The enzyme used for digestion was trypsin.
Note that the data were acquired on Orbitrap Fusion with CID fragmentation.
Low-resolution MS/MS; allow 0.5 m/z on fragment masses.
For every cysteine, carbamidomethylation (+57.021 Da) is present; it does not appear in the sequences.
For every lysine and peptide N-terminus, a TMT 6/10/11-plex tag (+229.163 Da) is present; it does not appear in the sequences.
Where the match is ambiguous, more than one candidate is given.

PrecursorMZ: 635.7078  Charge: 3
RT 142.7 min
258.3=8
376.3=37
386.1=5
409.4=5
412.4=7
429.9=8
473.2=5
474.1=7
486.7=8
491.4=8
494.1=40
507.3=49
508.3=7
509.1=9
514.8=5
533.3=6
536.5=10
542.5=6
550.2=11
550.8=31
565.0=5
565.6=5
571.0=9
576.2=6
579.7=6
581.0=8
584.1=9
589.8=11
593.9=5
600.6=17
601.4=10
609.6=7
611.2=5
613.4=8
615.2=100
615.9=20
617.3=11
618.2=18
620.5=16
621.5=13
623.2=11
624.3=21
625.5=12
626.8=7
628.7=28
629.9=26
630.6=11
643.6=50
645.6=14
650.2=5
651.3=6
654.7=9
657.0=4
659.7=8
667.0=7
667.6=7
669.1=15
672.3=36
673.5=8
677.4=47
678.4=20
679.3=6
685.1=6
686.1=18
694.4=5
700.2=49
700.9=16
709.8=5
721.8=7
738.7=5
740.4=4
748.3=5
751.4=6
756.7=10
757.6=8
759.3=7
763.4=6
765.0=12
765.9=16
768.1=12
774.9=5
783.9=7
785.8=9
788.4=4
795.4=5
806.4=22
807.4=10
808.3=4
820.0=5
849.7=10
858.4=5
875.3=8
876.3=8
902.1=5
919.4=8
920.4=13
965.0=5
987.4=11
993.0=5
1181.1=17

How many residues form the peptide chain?
12 residues in total.

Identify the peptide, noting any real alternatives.
RELMVQLEGLMK, almost certain, 99%

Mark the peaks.
258.3  b2++
376.3  y1
386.1  b1
429.9  b5++
494.1  b6++
507.3  y2
508.3  y2 isotope
615.2  b8++
620.5  y3
643.6  b9++
677.4  y4
678.4  y4 isotope
700.2  b10++
759.3  b4
765.9  b11++
806.4  y5
807.4  y5 isotope
858.4  b5
919.4  y6

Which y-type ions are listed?
y1, y2, y3, y4, y5 and y6.